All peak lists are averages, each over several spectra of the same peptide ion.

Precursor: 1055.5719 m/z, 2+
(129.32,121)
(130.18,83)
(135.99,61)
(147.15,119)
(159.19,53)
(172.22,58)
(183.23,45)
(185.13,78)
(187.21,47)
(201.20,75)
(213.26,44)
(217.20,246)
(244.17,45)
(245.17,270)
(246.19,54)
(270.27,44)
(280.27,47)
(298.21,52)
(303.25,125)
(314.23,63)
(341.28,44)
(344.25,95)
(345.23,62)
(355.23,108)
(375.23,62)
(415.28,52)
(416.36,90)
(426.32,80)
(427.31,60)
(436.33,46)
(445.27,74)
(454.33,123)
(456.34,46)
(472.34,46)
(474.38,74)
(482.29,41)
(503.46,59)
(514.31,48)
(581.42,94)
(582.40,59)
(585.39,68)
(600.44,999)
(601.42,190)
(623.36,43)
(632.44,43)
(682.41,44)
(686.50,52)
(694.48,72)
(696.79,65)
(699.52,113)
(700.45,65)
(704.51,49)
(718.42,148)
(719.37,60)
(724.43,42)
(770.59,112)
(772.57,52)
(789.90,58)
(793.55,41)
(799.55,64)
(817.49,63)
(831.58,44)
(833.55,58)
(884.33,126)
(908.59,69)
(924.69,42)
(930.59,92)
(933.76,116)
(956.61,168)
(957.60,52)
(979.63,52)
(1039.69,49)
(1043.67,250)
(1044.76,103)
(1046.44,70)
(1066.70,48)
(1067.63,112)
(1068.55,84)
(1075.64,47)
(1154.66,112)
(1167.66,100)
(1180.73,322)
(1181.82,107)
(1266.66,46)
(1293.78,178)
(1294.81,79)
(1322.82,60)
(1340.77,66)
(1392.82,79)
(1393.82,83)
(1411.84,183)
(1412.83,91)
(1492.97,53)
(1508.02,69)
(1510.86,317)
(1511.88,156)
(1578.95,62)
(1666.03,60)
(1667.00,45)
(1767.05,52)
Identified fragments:
y(1): 147.15
y(3): 303.25
y(4): 416.36
y(5): 503.46
y(6): 600.44
y(7): 699.52
y(8): 770.59
y(9): 956.61
y(10): 1043.67
y(11): 1180.73
y(12): 1293.78
y(13): 1392.82
y(14): 1508.02
y(15): 1578.95
y(16): 1666.03
y(16)²⁺: 833.55
y(17): 1767.05
y(17)²⁺: 884.33
y(18)²⁺: 933.76
b(2): 245.17
b(3): 344.25
b(4): 445.27
b(7): 718.42
b(8): 817.49
b(9): 930.59
b(10): 1067.63
b(11): 1154.66
b(12): 1340.77
b(13): 1411.84
b(14): 1510.86
y(7)-NH3: 682.41
b(5)-H2O: 514.31
b(6)-H2O: 585.39
b(8)-H2O: 799.55
b(12)-H2O: 1322.82
b(13)-H2O: 1393.82
b(14)-H2O: 1492.97
a(2): 217.20
a(10): 1039.69
imm W: 159.19
y(6) 13C: 601.42
b(7) 13C: 719.37
y(9) 13C: 957.60
y(10) 13C: 1044.76
b(10) 13C: 1068.55
y(11) 13C: 1181.82
y(12) 13C: 1294.81
b(13) 13C: 1412.83
b(14) 13C: 1511.88
First choice: MIVTSADVLHSWAVPSLGVK [99%]
Modified residues: none
Monoisotopic mass: 2109.1292 Da
Matched intensity: 68%
Bond coverage: 17 of 19
Taxon: Zea mays
Residues whose order the peaks leave open: M1-I2, G18-V19

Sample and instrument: The sample was taken from Zea mays. These are HCD spectra. Fragment tolerance: 0.5 m/z.